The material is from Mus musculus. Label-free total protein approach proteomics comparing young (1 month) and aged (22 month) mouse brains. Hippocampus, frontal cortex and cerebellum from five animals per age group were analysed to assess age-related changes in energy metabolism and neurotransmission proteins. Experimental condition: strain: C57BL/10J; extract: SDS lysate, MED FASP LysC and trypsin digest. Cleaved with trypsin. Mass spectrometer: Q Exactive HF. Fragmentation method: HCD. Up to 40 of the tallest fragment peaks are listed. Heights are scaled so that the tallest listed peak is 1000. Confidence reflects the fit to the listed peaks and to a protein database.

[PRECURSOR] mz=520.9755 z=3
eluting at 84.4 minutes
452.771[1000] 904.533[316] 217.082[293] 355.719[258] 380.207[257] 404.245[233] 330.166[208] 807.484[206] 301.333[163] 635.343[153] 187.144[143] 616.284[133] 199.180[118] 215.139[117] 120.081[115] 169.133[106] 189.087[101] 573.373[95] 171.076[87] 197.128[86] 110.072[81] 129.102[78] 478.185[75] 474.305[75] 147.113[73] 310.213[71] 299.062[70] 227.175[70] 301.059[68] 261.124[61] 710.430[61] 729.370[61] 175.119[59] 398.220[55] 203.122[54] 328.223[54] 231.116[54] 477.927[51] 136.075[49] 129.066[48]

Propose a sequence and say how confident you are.
TDLITLPPHVTVVR
Match confidence: confident

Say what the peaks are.
175.119 is y1, 474.305 is y4, 573.373 is y5, 710.430 is y6, 355.719 is y6^2, 807.484 is y7, 404.245 is y7^2, 904.533 is y8, 452.771 is y8^2, 217.082 is b2, 330.166 is b3, 189.087 is a2, 187.144 is int IT-CO, 197.128 is int IT-H2O, 199.180 is int LI-CO, 215.139 is int IT, 227.175 is int LI, 310.213 is int LIT-H2O, 328.223 is int LIT, 110.072 is Imm-H

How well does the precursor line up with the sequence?
+0.7 ppm, based on a calculated m/z of 520.9751.

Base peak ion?
The ion y8^2 accounts for m/z 452.771: the last 8 residues (PPHVTVVR), charge 2+.

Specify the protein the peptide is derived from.
Leucine-rich repeat-containing protein 47 (Lrrc47, Q505F5), residues 568 to 581.